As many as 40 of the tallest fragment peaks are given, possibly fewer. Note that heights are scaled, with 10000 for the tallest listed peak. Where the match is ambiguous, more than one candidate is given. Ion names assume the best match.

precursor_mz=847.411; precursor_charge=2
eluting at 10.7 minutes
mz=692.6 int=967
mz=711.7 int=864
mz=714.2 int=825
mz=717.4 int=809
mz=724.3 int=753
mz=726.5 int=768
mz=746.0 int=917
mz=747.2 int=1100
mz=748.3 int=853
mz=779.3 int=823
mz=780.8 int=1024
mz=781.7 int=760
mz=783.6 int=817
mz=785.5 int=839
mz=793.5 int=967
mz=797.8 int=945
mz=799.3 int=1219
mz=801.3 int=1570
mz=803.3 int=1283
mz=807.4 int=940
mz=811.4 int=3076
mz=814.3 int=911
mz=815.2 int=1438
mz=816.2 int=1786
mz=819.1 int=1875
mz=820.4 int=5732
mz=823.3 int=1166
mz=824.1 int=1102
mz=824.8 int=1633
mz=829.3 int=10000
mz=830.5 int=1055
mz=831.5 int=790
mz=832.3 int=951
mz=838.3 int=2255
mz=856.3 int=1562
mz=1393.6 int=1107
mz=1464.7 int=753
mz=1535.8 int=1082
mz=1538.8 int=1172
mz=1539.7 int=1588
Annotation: 747.2 y7, 1393.6 y14, 838.3 prec-H2O++
Putative peptide: (+229.16)-ASGSTLNSGSGNC(+57.02)PR
Certainty: 60%

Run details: The sample was obtained from Homo sapiens. Conditions of this sample: run type: fraction series; material: hiPSC-derived pancreatic endocrine cells and adult pancreatic islets (mixed in TMT pool); extract: basic pH reversed-phase peptide fraction. For digestion, trypsin was used. For these measurements the instrument was Orbitrap Fusion and fragmentation was done by CID. Fragments were measured at unit resolution, so match them within 0.5 m/z.